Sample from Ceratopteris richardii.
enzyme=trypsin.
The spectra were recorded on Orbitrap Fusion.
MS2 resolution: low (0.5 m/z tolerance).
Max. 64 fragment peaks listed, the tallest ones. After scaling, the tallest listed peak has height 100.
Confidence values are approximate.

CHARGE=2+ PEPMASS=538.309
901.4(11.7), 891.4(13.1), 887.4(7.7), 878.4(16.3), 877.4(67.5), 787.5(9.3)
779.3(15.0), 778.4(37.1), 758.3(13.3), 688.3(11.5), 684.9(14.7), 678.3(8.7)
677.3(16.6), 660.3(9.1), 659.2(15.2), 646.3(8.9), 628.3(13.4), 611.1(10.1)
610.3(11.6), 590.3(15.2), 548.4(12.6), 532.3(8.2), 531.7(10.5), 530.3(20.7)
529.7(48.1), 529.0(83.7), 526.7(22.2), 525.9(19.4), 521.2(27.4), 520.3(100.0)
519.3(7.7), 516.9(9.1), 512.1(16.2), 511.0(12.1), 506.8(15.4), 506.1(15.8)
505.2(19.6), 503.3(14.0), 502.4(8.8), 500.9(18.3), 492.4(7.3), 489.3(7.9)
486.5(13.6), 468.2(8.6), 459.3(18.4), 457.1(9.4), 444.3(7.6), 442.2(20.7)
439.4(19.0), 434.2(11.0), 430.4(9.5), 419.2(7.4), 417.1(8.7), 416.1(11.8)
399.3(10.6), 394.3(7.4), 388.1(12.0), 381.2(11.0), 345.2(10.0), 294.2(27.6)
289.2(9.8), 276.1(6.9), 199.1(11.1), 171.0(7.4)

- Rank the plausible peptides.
  VVVTSSSAAVR, probability 0.99

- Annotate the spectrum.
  [(529.0, "prec-H2O(2+)"), (877.4, "y9"), (778.4, "y8"), (439.4, "y9(2+)"), (677.3, "y7"), (878.4, "y9 13C"), (590.3, "y6"), (779.3, "y8 13C"), (503.3, "y5"), (901.4, "b10"), (199.1, "b2"), (381.2, "b4-H2O"), (399.3, "b4"), (345.2, "y3"), (678.3, "y7 13C"), (468.2, "b5-H2O"), (171.0, "a2")]

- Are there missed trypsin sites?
  Zero.

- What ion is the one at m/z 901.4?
  Assignment for m/z 901.4: b10, i.e. the first 10 residues (VVVTSSSAAV), charge 1+.